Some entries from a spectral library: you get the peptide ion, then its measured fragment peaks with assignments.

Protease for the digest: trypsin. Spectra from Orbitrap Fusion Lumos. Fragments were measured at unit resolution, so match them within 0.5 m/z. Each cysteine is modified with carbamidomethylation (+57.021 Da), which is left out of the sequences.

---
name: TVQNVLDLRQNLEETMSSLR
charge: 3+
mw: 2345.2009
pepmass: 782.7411
mz: [1036.36, 952.50, 903.61, 902.96, 846.72, 846.05, 837.95, 805.36, 792.44, 788.92, 769.02, 767.82, 732.42, 722.66, 709.98, 694.11, 658.20, 614.89, 598.91, 572.35, 551.78, 527.01, 498.96, 445.12, 443.20, 442.18, 426.17, 389.12, 381.16, 342.11, 297.04, 243.19, 226.05, 201.22, 175.13, 174.20, 173.10, 136.23, 128.14, 101.09]
ab: [9, 10, 16, 44, 20, 24, 9, 13, 10, 100, 11, 11, 13, 16, 18, 13, 11, 8, 8, 10, 12, 16, 13, 10, 12, 9, 25, 8, 17, 21, 9, 17, 8, 19, 14, 8, 82, 17, 8, 11]
label: [null, "y8 or y16++", null, "y15++", "y14++", null, null, "y7-H2O", null, "y13++", null, null, "y12++", null, null, "y6", null, null, null, null, null, null, null, null, "b4", null, "b4-NH3", null, null, null, null, null, null, "b2", "y1", null, "a2", null, null, null]
Match confidence: near certain, 99%

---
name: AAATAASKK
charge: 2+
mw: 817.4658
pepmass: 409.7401
mz: [747.23, 729.36, 690.27, 676.41, 672.07, 605.29, 597.33, 528.17, 504.30, 450.18, 434.24, 433.26, 427.92, 391.91, 374.08, 365.44, 362.19, 350.02, 342.90, 331.82, 329.73, 315.26, 297.22, 285.09, 271.79, 244.13, 226.16, 218.17, 216.14, 214.27, 212.35, 198.15, 173.07, 147.18, 145.04, 143.20, 130.12, 129.13, 127.37, 115.03]
ab: [45, 15, 16, 60, 23, 100, 19, 19, 79, 15, 22, 64, 21, 39, 44, 30, 43, 37, 29, 32, 69, 26, 24, 34, 23, 16, 30, 16, 25, 17, 17, 18, 24, 41, 29, 85, 41, 38, 29, 83]
label: ["y8", "y8-H2O", null, "y7", null, "y6", null, null, "y5", null, "y4 13C", "y4", null, null, null, null, "y3", null, null, null, null, "b4", "b4-H2O", null, null, null, null, null, null, "b3", null, null, null, "y1", null, "b2", null, "y1-H2O", null, "a2"]
Match confidence: near certain, 99%

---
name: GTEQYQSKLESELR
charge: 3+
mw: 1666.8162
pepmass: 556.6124
mz: [900.37, 831.69, 820.26, 802.28, 761.21, 758.45, 755.33, 753.31, 746.34, 718.09, 715.54, 690.82, 636.01, 633.38, 626.93, 618.13, 538.68, 536.29, 529.60, 526.92, 520.13, 504.47, 482.07, 481.13, 450.29, 438.02, 420.59, 398.35, 360.83, 357.83, 305.35, 288.17, 258.06, 213.16, 185.15, 181.01, 159.14, 145.02, 136.11, 129.12]
ab: [46, 21, 19, 36, 17, 19, 19, 26, 100, 16, 19, 20, 31, 64, 49, 21, 19, 61, 24, 25, 25, 41, 35, 32, 27, 31, 26, 21, 23, 16, 18, 46, 38, 22, 30, 25, 17, 24, 34, 67]
label: [null, null, null, null, null, null, "y12++", null, "y6", null, null, "b12++ or y11++", null, "y5", null, null, null, null, null, null, null, "y4", null, "y8++", null, "y7++", null, null, null, null, null, "y2 or b3", null, null, null, null, "b2", null, "Imm-Y", null]
Match confidence: near certain, 99%

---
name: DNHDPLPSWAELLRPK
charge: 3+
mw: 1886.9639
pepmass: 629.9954
mz: [876.26, 858.26, 827.39, 826.43, 756.41, 755.41, 693.30, 692.25, 627.37, 626.27, 612.21, 599.32, 584.99, 579.24, 567.20, 513.33, 483.18, 482.19, 464.12, 463.06, 418.08, 400.31, 395.39, 385.26, 371.26, 369.61, 367.20, 365.22, 333.05, 314.38, 253.08, 244.20, 242.07, 201.14, 187.06, 185.05, 159.08, 130.08, 120.10, 110.05]
ab: [19, 31, 45, 75, 50, 39, 23, 42, 34, 27, 32, 15, 21, 18, 16, 42, 19, 51, 18, 14, 18, 25, 15, 23, 15, 15, 21, 14, 15, 18, 27, 17, 17, 15, 14, 23, 100, 28, 21, 17]
label: ["b8", null, "y7 13C", "y7", null, "y6", "b6 13C", "b6", null, "y5", null, "y10++", null, "b5", "b10++", "y4", "b4 13C", "b4", "b4-H2O", null, null, "y3", "b7++", null, null, null, "b3", null, null, null, null, "y2", null, null, null, null, "Imm-W", "y1-NH3", null, "Imm-H"]
Match confidence: near certain, 99%